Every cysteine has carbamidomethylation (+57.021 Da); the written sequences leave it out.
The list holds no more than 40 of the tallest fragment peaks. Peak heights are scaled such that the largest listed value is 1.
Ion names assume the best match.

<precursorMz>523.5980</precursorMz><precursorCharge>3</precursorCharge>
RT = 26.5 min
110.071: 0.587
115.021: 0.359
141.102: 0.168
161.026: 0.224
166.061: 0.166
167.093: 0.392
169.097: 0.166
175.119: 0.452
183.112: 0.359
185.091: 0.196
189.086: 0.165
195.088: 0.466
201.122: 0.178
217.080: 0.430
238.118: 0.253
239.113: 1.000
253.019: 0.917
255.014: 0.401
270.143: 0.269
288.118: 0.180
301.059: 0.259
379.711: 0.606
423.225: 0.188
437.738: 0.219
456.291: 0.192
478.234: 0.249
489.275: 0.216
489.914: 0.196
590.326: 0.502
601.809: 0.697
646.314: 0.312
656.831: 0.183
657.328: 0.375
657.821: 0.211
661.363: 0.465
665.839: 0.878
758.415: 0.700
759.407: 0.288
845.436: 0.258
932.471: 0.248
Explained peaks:
175.119	y1
456.291	y4
437.738	y7^2+
601.809	y11^2+
665.839	y12^2+
489.914	y13^3+
239.113	b2
656.831	y12-H2O^2+
657.328	y12-NH3^2+
110.071	immonium H
Peptide: THQGAAEMMRPIAR - good, 90%
Mods: none | Chemical formula: C64H109N23O19S2 | Calculated mass: 1567.7712 Da | Precursor error: +0.6 ppm | Share of listed intensity explained: 33%

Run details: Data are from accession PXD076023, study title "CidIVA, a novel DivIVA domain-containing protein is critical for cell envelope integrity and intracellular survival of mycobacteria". Experimental condition: organism: Mycobacterium smegmatis; material: cell lysate immunoprecipitate; treatment: anti-FLAG pull-down; time: 12 h growth. The peptides result from digestion with trypsin. MS/MS on orbitrap, fragmentation by HCD.